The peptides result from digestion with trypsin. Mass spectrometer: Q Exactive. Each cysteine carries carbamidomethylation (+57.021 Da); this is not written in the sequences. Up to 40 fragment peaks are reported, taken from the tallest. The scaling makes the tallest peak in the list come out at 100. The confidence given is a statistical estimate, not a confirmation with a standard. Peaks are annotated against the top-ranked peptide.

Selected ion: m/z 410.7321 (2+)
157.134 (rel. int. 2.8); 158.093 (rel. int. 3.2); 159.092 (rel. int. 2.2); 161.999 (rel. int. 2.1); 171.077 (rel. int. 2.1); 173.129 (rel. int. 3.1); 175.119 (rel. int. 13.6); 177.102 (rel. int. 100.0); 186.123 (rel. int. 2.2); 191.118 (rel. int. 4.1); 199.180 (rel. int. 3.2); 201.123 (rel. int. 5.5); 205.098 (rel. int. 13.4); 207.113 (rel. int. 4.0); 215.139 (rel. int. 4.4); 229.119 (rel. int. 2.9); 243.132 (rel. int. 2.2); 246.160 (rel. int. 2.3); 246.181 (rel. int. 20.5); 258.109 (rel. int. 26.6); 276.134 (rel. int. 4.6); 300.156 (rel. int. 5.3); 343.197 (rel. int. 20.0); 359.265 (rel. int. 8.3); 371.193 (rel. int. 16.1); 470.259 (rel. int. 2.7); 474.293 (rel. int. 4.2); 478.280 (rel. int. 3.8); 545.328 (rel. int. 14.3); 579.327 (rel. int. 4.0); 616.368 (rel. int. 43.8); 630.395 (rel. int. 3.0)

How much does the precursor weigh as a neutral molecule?
That works out to 819.450 Da: (m/z − 1.00728) × 2.

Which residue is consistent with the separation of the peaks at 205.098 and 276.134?
They sit 71.036 apart, and that matches alanine (A) (residue mass 71.037).

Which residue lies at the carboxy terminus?
Lysine (K)

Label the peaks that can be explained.
177.102 is a2, 201.123 is int DI-CO, 205.098 is b2, 229.119 is int DI, 246.181 is y2, 258.109 is int AAD, 276.134 is b3, 300.156 is int ADI, 359.265 is y3, 371.193 is int AADI, 474.293 is y4, 545.328 is y5, 616.368 is y6

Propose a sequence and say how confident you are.
GFAADIVK
Estimated confidence: 99%